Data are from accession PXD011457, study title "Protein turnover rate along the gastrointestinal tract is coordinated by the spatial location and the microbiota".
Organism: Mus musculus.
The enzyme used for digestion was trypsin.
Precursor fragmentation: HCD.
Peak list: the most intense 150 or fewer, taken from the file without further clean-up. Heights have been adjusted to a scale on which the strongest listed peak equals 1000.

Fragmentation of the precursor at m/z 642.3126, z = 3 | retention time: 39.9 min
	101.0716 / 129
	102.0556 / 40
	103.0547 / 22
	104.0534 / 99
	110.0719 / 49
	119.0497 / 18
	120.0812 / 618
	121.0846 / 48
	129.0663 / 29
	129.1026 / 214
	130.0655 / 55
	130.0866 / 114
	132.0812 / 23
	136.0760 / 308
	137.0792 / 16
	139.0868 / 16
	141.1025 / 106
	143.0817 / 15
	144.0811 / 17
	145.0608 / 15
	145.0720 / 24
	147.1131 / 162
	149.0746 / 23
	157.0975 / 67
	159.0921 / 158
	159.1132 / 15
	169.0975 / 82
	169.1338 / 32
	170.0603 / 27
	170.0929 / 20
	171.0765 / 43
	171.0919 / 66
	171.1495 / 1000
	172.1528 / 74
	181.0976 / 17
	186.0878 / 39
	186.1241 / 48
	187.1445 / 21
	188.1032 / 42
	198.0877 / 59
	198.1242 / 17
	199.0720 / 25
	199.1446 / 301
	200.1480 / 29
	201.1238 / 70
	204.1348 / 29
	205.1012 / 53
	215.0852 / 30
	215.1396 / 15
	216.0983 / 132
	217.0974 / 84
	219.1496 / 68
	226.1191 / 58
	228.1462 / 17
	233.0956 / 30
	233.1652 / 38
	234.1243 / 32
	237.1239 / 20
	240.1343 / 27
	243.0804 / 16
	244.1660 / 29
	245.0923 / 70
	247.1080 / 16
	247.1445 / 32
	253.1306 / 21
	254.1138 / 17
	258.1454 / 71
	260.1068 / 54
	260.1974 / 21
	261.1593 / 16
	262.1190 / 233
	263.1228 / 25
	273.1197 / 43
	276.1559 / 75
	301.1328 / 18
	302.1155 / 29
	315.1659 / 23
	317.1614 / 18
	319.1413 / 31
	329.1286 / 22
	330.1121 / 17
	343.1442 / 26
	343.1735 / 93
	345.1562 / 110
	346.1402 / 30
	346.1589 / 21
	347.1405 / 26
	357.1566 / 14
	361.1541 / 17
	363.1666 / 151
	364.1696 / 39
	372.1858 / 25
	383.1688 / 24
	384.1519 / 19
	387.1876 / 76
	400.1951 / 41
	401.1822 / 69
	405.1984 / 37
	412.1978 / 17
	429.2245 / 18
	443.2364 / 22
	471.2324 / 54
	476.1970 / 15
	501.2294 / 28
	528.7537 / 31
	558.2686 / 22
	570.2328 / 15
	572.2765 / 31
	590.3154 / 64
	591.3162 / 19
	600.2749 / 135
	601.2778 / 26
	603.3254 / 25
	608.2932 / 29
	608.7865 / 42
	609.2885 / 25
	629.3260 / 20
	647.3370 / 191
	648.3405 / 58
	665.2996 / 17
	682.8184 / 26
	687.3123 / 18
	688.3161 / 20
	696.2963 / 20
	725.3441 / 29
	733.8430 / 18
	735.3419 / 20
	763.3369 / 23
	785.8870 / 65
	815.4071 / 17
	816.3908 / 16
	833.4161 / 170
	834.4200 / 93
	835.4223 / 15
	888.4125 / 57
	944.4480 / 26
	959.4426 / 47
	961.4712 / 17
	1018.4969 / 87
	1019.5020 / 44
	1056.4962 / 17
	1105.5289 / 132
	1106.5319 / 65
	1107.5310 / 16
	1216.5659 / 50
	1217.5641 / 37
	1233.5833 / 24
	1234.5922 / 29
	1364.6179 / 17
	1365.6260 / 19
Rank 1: VVFNTMQSGQWGK(cam)EEK, very likely
Theoretical neutral mass: 1923.9149 Da | Precursor error: +0.6 ppm | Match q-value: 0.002 | From protein: Galectin-4 (Lgals4, Q8K419) | Location: 74-89 | Precursor neutral mass: 1923.916 Da
Matched peaks:
* 101.0716 = imm(Q)
* 102.0556 = imm(E)
* 104.0534 = imm(M)
* 120.0812 = imm(F)
* 121.0846 = imm(F) isotope
* 129.1026 = y1-H2O
* 130.0866 = y1-NH3
* 145.0608 = SG internal
* 147.1131 = y1
* 159.0921 = imm(W)
* 171.1495 = a2
* 172.1528 = a2 isotope
* 186.0878 = GQ internal
* 188.1032 = NT-CO internal
* 198.0877 = NT-H2O internal
* 199.1446 = b2
* 200.1480 = b2 isotope
* 205.1012 = TM-CO internal
* 215.0852 = TM-H2O internal
* 216.0983 = NT internal
* 219.1496 = VF-CO internal
* 233.0956 = TM internal
* 234.1243 = FN-CO internal
* 247.1445 = VF internal
* 258.1454 = y2-H2O
* 260.1068 = MQ internal
* 262.1190 = FN internal
* 263.1228 = FN internal isotope
* 273.1197 = QSG internal
* 276.1559 = y2
* 315.1659 = y5-H2O++
* 329.1286 = NTM-H2O internal
* 343.1442 = TMQ-H2O internal
* 345.1562 = FNT-H2O internal
* 346.1589 = FNT-H2O internal isotope
* 347.1405 = NTM internal
* 361.1541 = TMQ internal
* 363.1666 = FNT internal
* 364.1696 = FNT internal isotope
* 372.1858 = GK(cam)E internal
* 387.1876 = y3-H2O
* 405.1984 = y3
* 429.2245 = WGK(cam) internal
* 501.2294 = GK(cam)EE internal
* 558.2686 = WGK(cam)E internal
* 590.3154 = y4
* 591.3162 = y4 isotope
* 608.2932 = y10-H2O++
* 608.7865 = y10-NH3++
* 609.2885 = y15+++
* 629.3260 = y5-H2O
* 647.3370 = y5
* 648.3405 = y5 isotope
* 682.8184 = y11++
* 815.4071 = y6-H2O
* 816.3908 = y6-NH3
* 833.4161 = y6
* 834.4200 = y6 isotope
* 835.4223 = y6 2nd isotope
* 944.4480 = y7-NH3
* 961.4712 = y7
* 1018.4969 = y8
* 1019.5020 = y8 isotope
* 1105.5289 = y9
* 1106.5319 = y9 isotope
* 1107.5310 = y9 2nd isotope
* 1216.5659 = y10-NH3
* 1217.5641 = y10-NH3 isotope
* 1233.5833 = y10
* 1234.5922 = y10 isotope
* 1364.6179 = y11
* 1365.6260 = y11 isotope